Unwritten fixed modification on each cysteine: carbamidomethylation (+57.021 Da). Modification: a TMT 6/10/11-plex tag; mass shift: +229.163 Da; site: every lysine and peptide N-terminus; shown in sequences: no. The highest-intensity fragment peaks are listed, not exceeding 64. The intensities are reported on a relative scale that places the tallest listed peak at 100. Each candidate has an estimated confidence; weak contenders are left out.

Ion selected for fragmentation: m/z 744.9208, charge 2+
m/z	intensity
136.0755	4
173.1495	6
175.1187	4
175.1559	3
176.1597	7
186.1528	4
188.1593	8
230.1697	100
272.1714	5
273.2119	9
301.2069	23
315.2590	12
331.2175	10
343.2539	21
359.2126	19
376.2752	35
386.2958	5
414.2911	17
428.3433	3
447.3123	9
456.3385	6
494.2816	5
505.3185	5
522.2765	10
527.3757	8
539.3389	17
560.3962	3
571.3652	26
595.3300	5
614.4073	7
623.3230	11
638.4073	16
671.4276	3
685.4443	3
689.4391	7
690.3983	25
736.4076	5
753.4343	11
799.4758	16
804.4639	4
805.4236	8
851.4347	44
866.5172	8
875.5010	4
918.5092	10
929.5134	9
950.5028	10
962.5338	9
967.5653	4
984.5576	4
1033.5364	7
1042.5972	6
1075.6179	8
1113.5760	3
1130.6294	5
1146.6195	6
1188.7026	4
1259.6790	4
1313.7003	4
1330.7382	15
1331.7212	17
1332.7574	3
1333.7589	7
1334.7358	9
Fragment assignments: 376.2752 [y1], 539.3389 [y2], 638.4073 [y3], 753.4343 [y4], 866.5172 [y5], 967.5653 [y6], 1130.6294 [y7], 359.2126 [b1], 522.2765 [b2], 623.3230 [b3], 736.4076 [b4], 851.4347 [b5], 950.5028 [b6], 1113.5760 [b7], 331.2175 [a1], 494.2816 [a2], 595.3300 [a3], 136.0755 [imm Y], 230.1697 [intact tag]
Best hit: EYTLDVYK (0.99)
PTMs: only the fixed ones
Chemical formula: C64[13C]8H111N11[15N]2O20
Monoisotopic mass: 1487.8277 Da
Matched intensity: 46%
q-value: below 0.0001
Source protein: Tyrosine--tRNA ligase (TyrRS, Q9VV60)
Taxon: Drosophila melanogaster

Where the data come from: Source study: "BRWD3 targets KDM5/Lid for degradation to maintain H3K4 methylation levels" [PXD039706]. In terms of species, the sample is from Drosophila melanogaster. 18-24 h embryos lysed in NP40 buffer; anti-HA magnetic bead IP; methanol/chloroform precipitation, trypsin digestion, TMT10plex labelling, pooled; MudPIT (C18/SCX) nanoLC-MS/MS with data-dependent HCD on Orbitrap. Sample details: material: embryos; time: 18-24 h after egg laying; extract: anti-HA immunoprecipitation; mixed conditions: BRWD3-HA IP and Oregon-R control IP, 3 replicates each. Peptides were generated by digestion with trypsin. Instrument = Orbitrap Fusion; fragmentation = HCD.